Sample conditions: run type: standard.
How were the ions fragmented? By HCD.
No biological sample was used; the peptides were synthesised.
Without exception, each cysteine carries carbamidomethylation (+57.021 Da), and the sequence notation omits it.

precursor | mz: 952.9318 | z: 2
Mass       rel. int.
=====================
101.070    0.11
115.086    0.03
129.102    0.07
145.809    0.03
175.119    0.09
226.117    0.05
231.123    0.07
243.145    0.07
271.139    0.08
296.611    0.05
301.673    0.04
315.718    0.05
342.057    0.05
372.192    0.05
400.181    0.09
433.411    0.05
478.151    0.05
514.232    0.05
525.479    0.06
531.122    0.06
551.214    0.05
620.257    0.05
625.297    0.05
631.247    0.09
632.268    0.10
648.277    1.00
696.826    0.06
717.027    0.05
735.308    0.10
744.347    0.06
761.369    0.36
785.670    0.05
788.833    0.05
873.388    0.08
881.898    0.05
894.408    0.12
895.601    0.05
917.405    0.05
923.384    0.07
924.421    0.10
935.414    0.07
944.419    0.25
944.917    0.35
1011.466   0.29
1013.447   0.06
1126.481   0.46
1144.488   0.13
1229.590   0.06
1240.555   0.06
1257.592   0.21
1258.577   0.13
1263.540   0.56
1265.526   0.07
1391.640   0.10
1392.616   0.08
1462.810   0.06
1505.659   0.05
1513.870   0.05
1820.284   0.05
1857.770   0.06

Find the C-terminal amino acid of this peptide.
Arginine (R)

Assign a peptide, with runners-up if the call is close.
1. AAQENKHDSYIPCSER | very high

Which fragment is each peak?
648.277 → y5
1263.540 → y10
1126.481 → y9
761.369 → y6
944.917 → p-NH3++ isotope
1011.466 → y8
944.419 → p-NH3++
1257.592 → b11
1144.488 → b10
894.408 → b8
101.070 → imm Q
924.421 → y7
632.268 → y10++
1391.640 → y11
631.247 → y5-NH3
175.119 → y1
400.181 → b4
271.139 → b3
873.388 → y14-NH3++
243.145 → a3
1240.555 → b11-NH3
744.347 → y6-NH3
1229.590 → a11
551.214 → y4
881.898 → y14++
514.232 → b5
917.405 → y15++
625.297 → b6-NH3
1505.659 → y12
115.086 → a2